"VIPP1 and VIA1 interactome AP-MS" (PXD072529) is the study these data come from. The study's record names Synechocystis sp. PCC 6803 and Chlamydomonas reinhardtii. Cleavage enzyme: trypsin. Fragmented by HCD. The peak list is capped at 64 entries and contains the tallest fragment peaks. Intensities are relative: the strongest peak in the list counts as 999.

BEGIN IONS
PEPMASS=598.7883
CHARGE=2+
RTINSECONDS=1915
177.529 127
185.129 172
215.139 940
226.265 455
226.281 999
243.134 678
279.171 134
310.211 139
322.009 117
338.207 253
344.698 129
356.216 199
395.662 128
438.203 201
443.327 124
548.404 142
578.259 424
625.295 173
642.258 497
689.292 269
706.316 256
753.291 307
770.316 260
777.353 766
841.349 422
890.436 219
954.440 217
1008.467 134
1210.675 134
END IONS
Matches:
1) ELLAQGM(ox)SM(ox)GK - 99%
PTMs: oxidation on M7 and oxidation on M9
Molecular formula: C48H85N13O18S2
Matched intensity: 64%
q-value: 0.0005
Protein: Eukaryotic translation initiation factor 3 subunit C (CHLRE_04g217550v5, A0A2K3DTD5)
Residues: 593-603
Taxon: Chlamydomonas reinhardtii
Precursor neutral mass: 1195.562 Da
Fragment annotation:
y4+ 438.203
y6+ 642.258
y7+ 770.316
y8+ 841.349
y9+ 954.440
b2+ 243.134
b3+ 356.216
y6-CH4SO+ 578.259
y7-CH4SO+ 706.316
y7-NH3+ 753.291
y8-CH4SO+ 777.353
y9-CH4SO+ 890.436
b3-H2O+ 338.207
a2+ 215.139
int LA 185.129